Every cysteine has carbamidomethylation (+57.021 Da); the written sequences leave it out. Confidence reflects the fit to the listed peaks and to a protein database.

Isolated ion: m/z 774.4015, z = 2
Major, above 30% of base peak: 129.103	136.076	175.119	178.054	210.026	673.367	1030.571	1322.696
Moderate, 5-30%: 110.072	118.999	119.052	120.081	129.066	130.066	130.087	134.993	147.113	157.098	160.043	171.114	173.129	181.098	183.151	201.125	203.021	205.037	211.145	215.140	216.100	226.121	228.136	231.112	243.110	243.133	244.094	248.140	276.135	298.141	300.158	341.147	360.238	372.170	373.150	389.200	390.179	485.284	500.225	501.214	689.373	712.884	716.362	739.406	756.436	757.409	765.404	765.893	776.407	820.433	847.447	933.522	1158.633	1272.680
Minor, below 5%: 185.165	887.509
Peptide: QFNQPLFPSSQVR [very strong]
Molecular formula: C70H106N20O20; Calculated monoisotopic mass: 1546.7892 Da; Mass error: -0.5 ppm; Cleavages seen: 7 of 12; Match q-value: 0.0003; Protein match: DASH complex subunit DAM1 (DAM1, P53267); Organism: Saccharomyces cerevisiae; Measured neutral mass: 1546.788 Da; Residues the ladder does not order: Q1-F2, P8-V12
Assignments:
ion	m/z
y1	175.119
y6	673.367
y7	820.433
y8	933.522
y9	1030.571
y10	1158.633
y11	1272.680
b2	276.135
b3	390.179
b3-H2O	372.170
b3-NH3	373.150
b4-H2O	500.225
b4-NH3	501.214
a2	248.140
precursor-H2O^2	765.404
precursor-NH3^2	765.893
F immonium	120.081

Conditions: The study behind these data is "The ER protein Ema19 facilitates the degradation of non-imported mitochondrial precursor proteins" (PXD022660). Species listed for the study: Chlamydomonas reinhardtii and Saccharomyces cerevisiae. Yeast grown in full glucose medium, glass-bead lysis, GFP-Trap pull-down, on-bead trypsin digest, C18 stage tips; 30 cm C18 column, 90 min gradient, Q Exactive HF, data-dependent top15 HCD. Experimental condition: material: cell lysate; medium: full medium with 2% glucose; extract: GFP-Trap co-immunoprecipitation, on-bead tryptic digest. Proteins were subjected to digestion with trypsin. Instrument: Q Exactive HF. Peaks come from MaxQuant's processed lists, in which most multiply charged fragments are given as 1+.